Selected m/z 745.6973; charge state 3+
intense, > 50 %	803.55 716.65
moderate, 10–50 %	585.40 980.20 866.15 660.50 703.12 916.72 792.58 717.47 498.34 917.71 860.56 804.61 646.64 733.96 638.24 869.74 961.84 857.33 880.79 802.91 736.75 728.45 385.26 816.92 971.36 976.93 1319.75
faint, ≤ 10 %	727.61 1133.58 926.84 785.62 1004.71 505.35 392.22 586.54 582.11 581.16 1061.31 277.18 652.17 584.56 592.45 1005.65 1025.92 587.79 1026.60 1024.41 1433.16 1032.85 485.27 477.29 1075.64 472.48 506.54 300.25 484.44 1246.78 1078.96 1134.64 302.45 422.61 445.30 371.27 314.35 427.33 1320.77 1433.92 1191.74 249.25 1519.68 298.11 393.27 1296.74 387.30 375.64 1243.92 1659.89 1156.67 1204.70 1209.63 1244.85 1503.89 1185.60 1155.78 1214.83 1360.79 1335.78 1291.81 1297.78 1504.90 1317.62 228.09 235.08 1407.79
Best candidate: FEDLFSK[Label:13C(6)15N(2)]EEWLSMSLAER[Label:13C(6)15N(4)]
Match confidence: very strong
Mods: a heavy SILAC label on K7 and a heavy SILAC label on R18 | Elemental formula: C88[13C]12H149N17[15N]6O32S | Mass error: +0.7 ppm | Bonds covered: 14 of 17 | Source protein: Uncharacterized protein (NWMN_2376, A0A0H3KIR9) | Protein positions: 23-40 | Precursor neutral mass: 2234.070 Da
Labelled peaks: {"y2": 314.35, "y3": 385.26, "y4": 498.34, "y5": 585.40, "y7": 803.55, "y8": 916.72, "y11": 1360.79, "y13++": 792.58, "y14++": 866.15, "y16++": 980.20, "b2": 277.18, "b3": 392.22, "b4": 505.35, "b8": 1004.71, "b9": 1133.58, "b10": 1319.75, "b10++": 660.50, "b12": 1519.68, "b14++": 869.74, "b16++": 961.84, "b13-H2O++": 816.92, "b14-H2O++": 860.56, "a2": 249.25, "a4": 477.29, "y6 or b11++": 716.65, "y16-H2O++ or y16-NH3++": 971.36, "b3 iso1": 393.27, "b4 iso1": 506.54, "y5 iso1": 586.54, "y7 iso1": 804.61, "b8 iso1": 1005.65, "b9 iso1": 1134.64, "b10 iso1": 1320.77}

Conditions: The sample material stems from Staphylococcus aureus subsp. aureus str. Newman. Proteins were digested with trypsin. Expect fragment mass errors of up to 0.5 m/z.